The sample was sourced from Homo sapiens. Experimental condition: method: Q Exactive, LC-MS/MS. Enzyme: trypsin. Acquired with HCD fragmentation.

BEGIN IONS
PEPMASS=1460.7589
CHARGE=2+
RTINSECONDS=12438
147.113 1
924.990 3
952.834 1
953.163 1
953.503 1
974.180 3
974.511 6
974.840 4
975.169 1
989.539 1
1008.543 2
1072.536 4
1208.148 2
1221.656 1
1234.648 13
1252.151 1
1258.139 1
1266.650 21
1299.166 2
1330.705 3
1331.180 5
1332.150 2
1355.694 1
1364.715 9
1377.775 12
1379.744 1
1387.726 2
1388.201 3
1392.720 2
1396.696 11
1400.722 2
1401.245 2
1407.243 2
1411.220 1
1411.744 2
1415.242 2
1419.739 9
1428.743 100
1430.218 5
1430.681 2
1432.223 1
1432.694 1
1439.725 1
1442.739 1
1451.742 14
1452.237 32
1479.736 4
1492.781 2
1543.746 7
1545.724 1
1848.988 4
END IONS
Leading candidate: IM[Oxidation]GTSPLQIDRAEDRSIFSAVLDELK - good, 90%
PTMs: oxidation on M2; Elemental formula: C126H210N34O43S; Monoisotopic mass: 2919.5012 Da; Error: +0.7 ppm; Protein match: Carbamoyl-phosphate synthase [ammonia], mitochondrial (CPS1, P31327); Position in protein: 1075-1100; Organism: Homo sapiens; Residues the ladder does not order: I1-M2, G3-S5, P6-D10, R11-E13, S16-D23
Fragment annotation: y1 at 147.11, y16++ at 924.99, b10-CH4SO at 1008.54, b10 at 1072.54, y21++ at 1208.15, y11 at 1221.66, b23-NH3++ at 1258.14, b23++ at 1266.65, y24++ at 1330.71, b24++ at 1331.18, b13-CH4SO at 1364.72, y12 at 1377.78, b25++ at 1387.73, a13 at 1400.72, b13 at 1428.74, p-H2O++ at 1451.74, p-NH3++ at 1452.24, y13 at 1492.78, b14 at 1543.75, y16 at 1848.99